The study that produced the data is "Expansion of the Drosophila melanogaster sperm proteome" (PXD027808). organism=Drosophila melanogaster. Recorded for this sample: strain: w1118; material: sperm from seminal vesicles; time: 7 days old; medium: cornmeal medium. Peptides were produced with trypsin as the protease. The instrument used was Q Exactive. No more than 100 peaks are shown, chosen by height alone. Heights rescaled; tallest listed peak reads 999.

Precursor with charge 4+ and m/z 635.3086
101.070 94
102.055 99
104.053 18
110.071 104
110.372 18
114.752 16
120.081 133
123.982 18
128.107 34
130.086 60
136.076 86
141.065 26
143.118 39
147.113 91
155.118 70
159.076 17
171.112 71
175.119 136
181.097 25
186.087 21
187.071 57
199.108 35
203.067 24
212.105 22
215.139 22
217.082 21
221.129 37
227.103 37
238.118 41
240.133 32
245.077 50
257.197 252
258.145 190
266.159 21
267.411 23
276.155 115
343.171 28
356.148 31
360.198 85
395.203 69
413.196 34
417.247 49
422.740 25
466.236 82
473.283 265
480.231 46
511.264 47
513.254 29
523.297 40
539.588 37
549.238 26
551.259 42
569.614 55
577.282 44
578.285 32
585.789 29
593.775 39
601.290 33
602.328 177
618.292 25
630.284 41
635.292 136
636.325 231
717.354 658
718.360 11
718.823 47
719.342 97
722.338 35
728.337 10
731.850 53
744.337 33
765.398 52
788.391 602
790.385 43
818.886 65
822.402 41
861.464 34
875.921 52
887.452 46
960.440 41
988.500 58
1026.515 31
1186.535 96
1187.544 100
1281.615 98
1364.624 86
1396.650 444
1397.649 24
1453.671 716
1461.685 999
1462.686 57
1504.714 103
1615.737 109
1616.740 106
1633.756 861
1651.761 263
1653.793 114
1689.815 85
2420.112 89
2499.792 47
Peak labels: 175.119: y1, 360.198: y3, 473.283: y4, 602.328: y5, 717.354: y6, 788.391: y7, 887.452: y8, 988.500: y9, 258.145: b2, 395.203: b3, 523.297: b4, 513.254: b8²⁺, 577.282: b9²⁺, 1281.615: b10, 1396.650: b11, 1453.671: b12, 1651.761: b14, 551.259: b14³⁺, 875.921: b15²⁺, 343.171: y3-NH3, 240.133: b2-H2O, 718.823: b12-NH3²⁺, 1633.756: b14-H2O, 960.440: b17-NH3²⁺, 143.118: int. VA-CO, 159.076: int. AD-CO, 171.112: int. VA, 181.097: int. PT-H2O, 186.087: int. NA, 187.071: int. AD, 199.108: int. PT, 217.082: int. DE-CO, 227.103: int. PE, 245.077: int. DE, 266.159: int. HK, 101.070: immonium Q, 102.055: immonium E, 110.071: immonium H, 120.081: immonium F, 718.360: y6 isotope, 1397.649: b11 isotope
Putative peptide: KEHKPEEFQQDGPTVADELNAR, confident
Mods: none | Molecular formula: C108H168N32O39 | Bonds covered: 16 of 21 | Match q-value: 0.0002 | Protein: FI06002p (Rcd7, Q9VW08) | Protein positions: 43-64 | Stretches of unproven order: K1-E2, P5-F8, N20-A21